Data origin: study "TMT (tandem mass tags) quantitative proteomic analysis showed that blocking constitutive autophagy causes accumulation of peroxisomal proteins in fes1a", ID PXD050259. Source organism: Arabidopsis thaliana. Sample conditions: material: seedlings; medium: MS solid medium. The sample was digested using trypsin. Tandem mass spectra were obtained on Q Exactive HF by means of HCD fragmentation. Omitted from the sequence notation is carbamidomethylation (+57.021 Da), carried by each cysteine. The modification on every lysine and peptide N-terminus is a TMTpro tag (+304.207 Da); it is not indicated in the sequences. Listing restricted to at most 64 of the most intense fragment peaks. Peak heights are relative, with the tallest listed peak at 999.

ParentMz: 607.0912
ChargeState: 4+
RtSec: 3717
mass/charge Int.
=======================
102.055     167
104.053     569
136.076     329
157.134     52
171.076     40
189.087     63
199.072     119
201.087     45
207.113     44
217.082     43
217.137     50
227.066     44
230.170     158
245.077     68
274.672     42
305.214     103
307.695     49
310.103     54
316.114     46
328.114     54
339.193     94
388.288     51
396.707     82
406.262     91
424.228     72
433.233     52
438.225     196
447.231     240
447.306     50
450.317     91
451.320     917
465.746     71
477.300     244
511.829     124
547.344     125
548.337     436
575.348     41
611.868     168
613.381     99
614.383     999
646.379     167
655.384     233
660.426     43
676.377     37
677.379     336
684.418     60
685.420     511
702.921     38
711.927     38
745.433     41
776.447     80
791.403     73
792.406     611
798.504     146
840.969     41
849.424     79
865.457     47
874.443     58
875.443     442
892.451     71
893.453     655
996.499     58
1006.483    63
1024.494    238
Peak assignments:
ion	m/z
imm(E)	102.055
imm(M)	104.053
imm(Y)	136.076
tag ion	305.214
y2²⁺	307.695
b3²⁺	447.306
y1	451.320
b4²⁺	511.829
b5²⁺	547.344
b6²⁺	611.868
y2	614.383
b7-H2O²⁺	646.379
b7²⁺	655.384
b8-H2O²⁺	702.921
b8²⁺	711.927
b9²⁺	776.447
b10²⁺	840.969
Assignment: KGVEAESIEEMYK
Estimated confidence: 0.99
Other contenders: none close
Chemical formula: C89[13C]21H180N18[15N]6O33S | Calculated mass: 2424.3392 Da | Precursor mass error: -1.4 ppm | Bonds covered: 10 of 12 | Neutral mass: 2424.336 Da | Order not shown by the fragments: K1-V3
Probable co-eluting peptide: TAAEDTMLAYK (3+, m/z 608.00): b2 477.300, b3 548.337, b4 677.379, y3 685.420, b5 792.406, y4 798.504, b6 893.453, b7 1024.494